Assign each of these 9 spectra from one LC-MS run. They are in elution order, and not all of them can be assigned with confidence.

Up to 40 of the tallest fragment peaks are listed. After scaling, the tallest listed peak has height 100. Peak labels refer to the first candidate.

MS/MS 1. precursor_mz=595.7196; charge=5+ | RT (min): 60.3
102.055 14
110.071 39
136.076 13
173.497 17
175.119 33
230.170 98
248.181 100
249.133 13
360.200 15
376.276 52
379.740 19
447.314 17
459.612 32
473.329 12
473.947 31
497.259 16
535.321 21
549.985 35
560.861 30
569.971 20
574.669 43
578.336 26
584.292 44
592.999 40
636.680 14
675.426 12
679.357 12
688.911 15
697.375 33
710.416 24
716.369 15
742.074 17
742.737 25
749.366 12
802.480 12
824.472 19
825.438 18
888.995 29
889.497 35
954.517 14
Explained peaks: 175.119 (y1), 360.200 (y3), 497.259 (y4), 249.133 (y4++), 584.292 (y5), 697.375 (y6), 825.438 (y7), 688.911 (b6++), 459.612 (b6+++), 802.480 (b8++), 535.321 (b8+++), 888.995 (b9++), 592.999 (b9+++), 954.517 (b10++), 636.680 (b10+++), 102.055 (imm. E), 110.071 (imm. H), 230.170 (whole tag), 889.497 (b9++ iso1)
Peptide call: (+229.16)-K(+229.16)K(+229.16)MEGDLNE(+43.99)MEIQLSHANR, favoured or (+229.16)-K(+229.16)K(+229.16)ME(+43.99)GDLNEMEIQLSHANR, outside chance
Observed mass: 2973.562 Da

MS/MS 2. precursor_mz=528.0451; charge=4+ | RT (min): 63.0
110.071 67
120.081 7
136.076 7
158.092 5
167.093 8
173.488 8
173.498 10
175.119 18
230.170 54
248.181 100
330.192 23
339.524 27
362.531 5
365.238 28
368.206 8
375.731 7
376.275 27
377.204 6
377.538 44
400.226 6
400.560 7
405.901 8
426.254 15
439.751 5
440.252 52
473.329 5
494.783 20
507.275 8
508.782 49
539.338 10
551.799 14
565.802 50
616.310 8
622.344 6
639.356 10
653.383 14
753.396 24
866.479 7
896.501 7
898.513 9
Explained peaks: 175.119 (y1), 507.275 (y4), 158.092 (y1-NH3), 866.479 (b10-H2O++), 120.081 (imm. F), 230.170 (whole tag)
Peptide call: (+229.16)-QETVEC(+57.02)LRK(+229.16)FNAR, outside chance
Observed mass: 2108.151 Da

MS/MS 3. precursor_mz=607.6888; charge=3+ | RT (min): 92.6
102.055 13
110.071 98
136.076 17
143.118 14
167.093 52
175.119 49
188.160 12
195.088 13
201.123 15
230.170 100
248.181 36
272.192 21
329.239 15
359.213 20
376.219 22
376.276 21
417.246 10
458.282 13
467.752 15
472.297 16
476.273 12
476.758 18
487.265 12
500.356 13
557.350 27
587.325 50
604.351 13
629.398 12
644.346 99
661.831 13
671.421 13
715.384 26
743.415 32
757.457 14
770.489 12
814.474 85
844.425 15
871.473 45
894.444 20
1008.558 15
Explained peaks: 175.119 (y1), 671.421 (y6), 770.489 (y7), 329.239 (b1), 557.350 (b3), 376.219 (b4++), 476.758 (b6++), 467.752 (b6-H2O++), 102.055 (imm. E), 110.071 (imm. H), 230.170 (whole tag)
Peptide call: (+229.16)-VVEH(+57.02)SNVVINLVGR, favoured
Observed mass: 1820.045 Da

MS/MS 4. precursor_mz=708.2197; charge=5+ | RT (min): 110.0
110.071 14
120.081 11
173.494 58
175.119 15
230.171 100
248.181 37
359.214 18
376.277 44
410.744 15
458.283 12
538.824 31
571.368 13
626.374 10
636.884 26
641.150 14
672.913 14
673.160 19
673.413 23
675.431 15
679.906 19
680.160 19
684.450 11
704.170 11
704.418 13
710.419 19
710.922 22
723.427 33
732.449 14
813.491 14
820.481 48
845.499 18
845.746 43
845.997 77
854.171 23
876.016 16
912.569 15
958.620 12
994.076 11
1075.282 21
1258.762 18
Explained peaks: 376.277 (y1), 626.374 (y3), 723.427 (y4), 820.481 (y5), 410.744 (y5++), 876.016 (y11++), 538.824 (b6++), 636.884 (b8++), 710.419 (b9++), 994.076 (y13-NH3++), 704.418 (p-H2O^5), 120.081 (imm. F), 230.171 (whole tag), 710.922 (b9++ iso1)
Peptide call: (+229.16)-ASTTK(+229.16)EPVFIPRPAIK(+229.16)YEPPSYK(+229.16) with an M+1 precursor, probable
Observed mass: 3536.062 Da (M+1 peak); Residues the ladder does not order: A1-E6, P7-V8, I10-R12, P13-E18, S21-Y22

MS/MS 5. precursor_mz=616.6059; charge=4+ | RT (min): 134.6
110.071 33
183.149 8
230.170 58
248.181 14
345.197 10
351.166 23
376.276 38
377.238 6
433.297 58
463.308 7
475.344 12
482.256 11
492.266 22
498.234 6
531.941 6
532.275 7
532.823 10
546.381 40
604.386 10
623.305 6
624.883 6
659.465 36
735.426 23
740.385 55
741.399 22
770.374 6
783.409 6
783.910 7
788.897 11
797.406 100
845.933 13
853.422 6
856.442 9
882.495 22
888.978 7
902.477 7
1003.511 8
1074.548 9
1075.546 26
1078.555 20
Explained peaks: 376.276 (y1), 433.297 (y2), 546.381 (y3), 659.465 (y4), 345.197 (b1), 482.256 (b2), 853.422 (b5), 740.385 (b10++), 797.406 (b11++), 531.941 (b11+++), 845.933 (b12++), 902.477 (b13++), 788.897 (b11-NH3++), 110.071 (imm. H), 230.170 (whole tag), 532.275 (b11+++ iso1)
Peptide call: (+229.16)-DHIEEIRLEDNPIILGK(+229.16) with an M+1 precursor, secure
Species: Sus scrofa; Observed mass: 2462.394 Da (M+1 peak); Residues the ladder does not order: I3-E5, I6-D10

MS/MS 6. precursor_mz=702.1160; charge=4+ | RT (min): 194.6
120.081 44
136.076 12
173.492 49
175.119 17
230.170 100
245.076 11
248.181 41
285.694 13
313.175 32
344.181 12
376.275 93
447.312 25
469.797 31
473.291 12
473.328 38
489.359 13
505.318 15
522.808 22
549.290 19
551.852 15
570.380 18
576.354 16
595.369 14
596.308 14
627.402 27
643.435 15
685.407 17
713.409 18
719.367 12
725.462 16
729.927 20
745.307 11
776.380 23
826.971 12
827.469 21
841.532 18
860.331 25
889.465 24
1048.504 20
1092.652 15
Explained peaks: 376.275 (y1), 473.328 (y2), 570.380 (y3), 285.694 (y3++), 627.402 (y4), 505.318 (y8++), 729.927 (y13++), 549.290 (b3), 120.081 (imm. F), 230.170 (whole tag)
Peptide call: (+229.16)-TAM(+15.99)FC(+57.02)FDEVPPTPGPTALGPPK(+229.16) with an M+1 precursor, probable
Observed mass: 2804.435 Da (M+1 peak); Residues the ladder does not order: T1-M3, F4-V9, P10-G14, P15-L18

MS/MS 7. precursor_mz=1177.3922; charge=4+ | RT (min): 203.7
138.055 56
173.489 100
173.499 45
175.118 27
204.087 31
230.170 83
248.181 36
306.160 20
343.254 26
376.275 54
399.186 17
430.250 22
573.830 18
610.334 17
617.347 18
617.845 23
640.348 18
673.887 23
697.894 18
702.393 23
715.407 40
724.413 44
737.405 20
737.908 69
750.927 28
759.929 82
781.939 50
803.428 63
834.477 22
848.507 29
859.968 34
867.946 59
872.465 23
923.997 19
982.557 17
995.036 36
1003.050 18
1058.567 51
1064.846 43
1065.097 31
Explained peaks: 376.275 (y1), 834.477 (y5), 697.894 (y10++), 781.939 (y12++), 573.830 (b7++), 617.347 (b8++), 673.887 (b9++), 724.413 (b10++), 759.929 (b11++), 1058.567 (b17++), 715.407 (b10-H2O++), 750.927 (b11-H2O++), 399.186 (int(APTE)), 230.170 (whole tag), 617.845 (b8++ iso1)
Peptide call: (+229.16)-QK(+229.16)GDTSASITAPTEAAQIISAAGDTLSVPAPVVQHEESIK(+229.16) with an M+1 precursor, probable
Observed mass: 4705.540 Da (M+1 peak); Residues the ladder does not order: Q1-A7, P12-Q17, I18-V28, P29-A30, P31-H35, E36-I39

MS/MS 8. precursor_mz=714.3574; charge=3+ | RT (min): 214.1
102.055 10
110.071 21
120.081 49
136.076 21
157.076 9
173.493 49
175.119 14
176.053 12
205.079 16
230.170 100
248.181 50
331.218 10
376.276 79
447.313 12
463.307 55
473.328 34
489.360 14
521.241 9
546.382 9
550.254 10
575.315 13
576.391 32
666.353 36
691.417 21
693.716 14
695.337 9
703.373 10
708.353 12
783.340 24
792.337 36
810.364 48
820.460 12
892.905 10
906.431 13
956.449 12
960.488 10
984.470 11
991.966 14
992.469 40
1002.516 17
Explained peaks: 376.276 (y1), 463.307 (y2), 576.391 (y3), 691.417 (y4), 666.353 (y10++), 331.218 (b1), 695.337 (b4), 810.364 (b5), 708.353 (p-H2O+++), 120.081 (imm. F), 230.170 (whole tag)
Peptide call: (+229.16)-TC(+57.02)GFDFTGALEDISK(+229.16) with a sodium ion in place of a proton (+21.982 Da) (unlocalised), probable
Observed mass: 2140.050 Da

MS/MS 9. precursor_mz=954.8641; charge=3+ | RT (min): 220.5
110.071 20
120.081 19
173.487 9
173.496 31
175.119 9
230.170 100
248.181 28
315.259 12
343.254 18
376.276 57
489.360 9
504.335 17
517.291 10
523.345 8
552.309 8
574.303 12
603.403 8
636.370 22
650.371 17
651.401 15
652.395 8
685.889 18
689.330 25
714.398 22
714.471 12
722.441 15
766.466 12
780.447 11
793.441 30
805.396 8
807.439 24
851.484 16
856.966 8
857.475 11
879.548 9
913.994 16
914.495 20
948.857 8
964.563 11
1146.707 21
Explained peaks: 376.276 (y1), 504.335 (y2), 651.401 (y3), 722.441 (y4), 851.484 (y5), 964.563 (y6), 574.303 (b4), 689.330 (b5), 552.309 (b7++), 650.371 (b9++), 685.889 (b10++), 714.398 (b11++), 807.439 (b12++), 856.966 (b13++), 913.994 (b14++), 948.857 (p-NH3+++), 120.081 (imm. F), 230.170 (whole tag), 857.475 (b13++ iso1), 914.495 (b14++ iso1)
Peptide call: (+229.16)-GATDDK(+229.16)GPVAGWVNALEAFQK(+229.16) with an M+1 precursor, secure
Observed mass: 2861.570 Da (M+1 peak); Residues the ladder does not order: G1-D4, K6-G7, P8-V9

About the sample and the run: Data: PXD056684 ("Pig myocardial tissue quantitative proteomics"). The sample is from Sus scrofa domesticus. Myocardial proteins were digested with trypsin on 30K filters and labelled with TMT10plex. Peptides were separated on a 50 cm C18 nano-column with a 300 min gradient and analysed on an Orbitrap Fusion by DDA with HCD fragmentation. Recorded for this sample: strain: Large White; material: myocardial tissue. Digest: trypsin. Acquisition: HCD on Orbitrap Fusion.